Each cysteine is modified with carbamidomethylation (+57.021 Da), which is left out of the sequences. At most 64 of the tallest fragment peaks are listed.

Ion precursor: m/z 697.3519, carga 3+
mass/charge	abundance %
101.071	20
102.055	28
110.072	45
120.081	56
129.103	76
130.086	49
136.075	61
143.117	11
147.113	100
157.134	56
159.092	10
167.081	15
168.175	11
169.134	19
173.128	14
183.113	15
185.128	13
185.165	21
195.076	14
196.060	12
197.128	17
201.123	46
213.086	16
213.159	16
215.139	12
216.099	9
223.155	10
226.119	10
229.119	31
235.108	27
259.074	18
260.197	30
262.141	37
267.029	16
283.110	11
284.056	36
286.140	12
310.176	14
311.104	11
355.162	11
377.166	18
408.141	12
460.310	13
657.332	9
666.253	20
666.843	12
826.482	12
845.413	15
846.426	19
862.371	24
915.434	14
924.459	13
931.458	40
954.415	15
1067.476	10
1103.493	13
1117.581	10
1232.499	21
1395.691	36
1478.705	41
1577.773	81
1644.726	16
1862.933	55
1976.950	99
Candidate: IDGNLVVRPYTPVSSDDDK 99%
PTMs: none; Precursor mass error: +0.5 ppm; Explained intensity: 44%; Cleavages seen: 10 of 18; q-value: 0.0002; Protein match: NADH-cytochrome b5 reductase (cyb5r3, Q6NYE6); Order taken from the database: N4-L5, V7-T11, P12-V13, S14-D16
Explained peaks: y1 at 147.113 | y2 at 262.141 | y3 at 377.166 | y6 at 666.253 | y8 at 862.371 | y13 at 1478.705 | y14 at 1577.773 | y17++ at 931.458 | y18 at 1976.950 | b2 at 229.119 | b3 at 286.140 | y1-H2O at 129.103 | y1-NH3 at 130.086 | a2 at 201.123 | Y immonium at 136.075

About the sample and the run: The sample was sourced from Danio rerio. Experimental condition: material: larval heads. Proteolysis was carried out with trypsin. Recorded on Q Exactive. Processing: isotope clusters collapsed and converted to charge 1; other peaks left as measured.